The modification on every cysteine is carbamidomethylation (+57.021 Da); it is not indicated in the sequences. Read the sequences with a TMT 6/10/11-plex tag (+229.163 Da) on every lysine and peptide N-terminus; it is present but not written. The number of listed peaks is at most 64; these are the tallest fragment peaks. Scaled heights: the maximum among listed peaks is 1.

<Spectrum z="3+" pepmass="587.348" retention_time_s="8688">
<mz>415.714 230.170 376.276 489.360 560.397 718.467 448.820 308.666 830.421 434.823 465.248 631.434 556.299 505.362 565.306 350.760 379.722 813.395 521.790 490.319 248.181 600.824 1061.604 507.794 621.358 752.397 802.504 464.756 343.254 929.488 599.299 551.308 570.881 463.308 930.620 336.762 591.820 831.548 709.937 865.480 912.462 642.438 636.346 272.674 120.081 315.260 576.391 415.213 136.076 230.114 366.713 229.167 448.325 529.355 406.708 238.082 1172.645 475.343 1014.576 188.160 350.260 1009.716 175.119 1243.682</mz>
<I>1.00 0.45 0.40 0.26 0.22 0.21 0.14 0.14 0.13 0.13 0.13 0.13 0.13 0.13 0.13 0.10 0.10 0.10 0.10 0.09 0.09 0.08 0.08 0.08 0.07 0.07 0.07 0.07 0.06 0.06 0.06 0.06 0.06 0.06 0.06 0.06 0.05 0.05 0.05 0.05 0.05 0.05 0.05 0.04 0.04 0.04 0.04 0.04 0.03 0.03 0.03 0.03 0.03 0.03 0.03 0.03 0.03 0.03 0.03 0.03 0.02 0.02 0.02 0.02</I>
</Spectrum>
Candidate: DRDVDVLSAALK
Confidence: very high
Other possibilities: n/a
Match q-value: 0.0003 | Species: Homo sapiens | Precursor neutral mass: 1759.022 Da
What each peak is: 230.114 int. SAA, 230.170 whole tag, 308.666 b3++, 376.276 y1+, 406.708 b5-H2O++, 415.714 b5++, 465.248 b6++, 489.360 y2+, 521.790 b7++, 556.299 b8-H2O++, 560.397 y3+, 565.306 b8++, 591.820 b9-H2O++, 599.299 b3-NH3+, 600.824 b9++, 631.434 y4+, 636.346 b10++, 718.467 y5+, 813.395 b5-NH3+, 830.421 b5+, 831.548 y6+, 912.462 b6-NH3+, 929.488 b6+, 930.620 y7+
Probable co-eluting peptide: IKPVLMMNK, charge 3, m/z 587.71; its peaks: 490.319 y2+, 621.358 y3+, 752.397 y4+, 865.480 y5+, 1009.716 b5+, 1061.604 y7+

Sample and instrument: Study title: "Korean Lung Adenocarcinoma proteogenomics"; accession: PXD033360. Organism(s): Homo sapiens. Recorded for this sample: material: lung tissue; clinical group: never-smoker lung adenocarcinoma without EGFR or ALK alteration; extract: tryptic peptides, high-pH reversed-phase fraction, global proteome; fraction: 14. Enzyme used for proteolysis: trypsin. MS/MS on Q Exactive, fragmentation by HCD.